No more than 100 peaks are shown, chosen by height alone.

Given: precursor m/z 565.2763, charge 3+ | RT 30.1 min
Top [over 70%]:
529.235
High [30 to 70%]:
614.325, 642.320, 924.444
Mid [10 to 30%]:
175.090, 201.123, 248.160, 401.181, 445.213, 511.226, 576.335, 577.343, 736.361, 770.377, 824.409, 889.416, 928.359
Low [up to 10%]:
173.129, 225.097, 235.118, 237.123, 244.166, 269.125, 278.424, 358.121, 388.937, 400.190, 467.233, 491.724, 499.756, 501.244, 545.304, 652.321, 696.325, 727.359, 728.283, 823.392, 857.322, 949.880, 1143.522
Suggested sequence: ERDQLQTSC[+57.0215]NTLTK
Est. probability: 99%
PTMs: carbamidomethylation on C9
Monoisotopic mass: 1692.8101 Da
Intensity explained: 60%
Bond coverage: 8 of 13
Neutral mass: 1692.807 Da
Order taken from the database: E1-D3, N10-L12, T13-K14
Marked peaks: y2 +TK at 248.160, y5 +NTL at 576.335, y6 +C[+57.0215] at 736.361, y7 +S at 823.392, y8 +T at 924.444, b3 +ERD at 401.181, b4 +Q at 529.235, b5 +L at 642.320, b6 +Q at 770.377, y12-NH3^2+ at 696.325, b2-NH3 at 269.125, b4-H2O at 511.226, a4 at 501.244, a5 at 614.325, RDQ internal at 400.190

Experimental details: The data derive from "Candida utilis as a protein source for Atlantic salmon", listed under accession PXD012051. This sample is of Salmo salar origin. Conditions of this sample: material: blood plasma. Proteolytic enzyme: trypsin. Instrument: Q Exactive.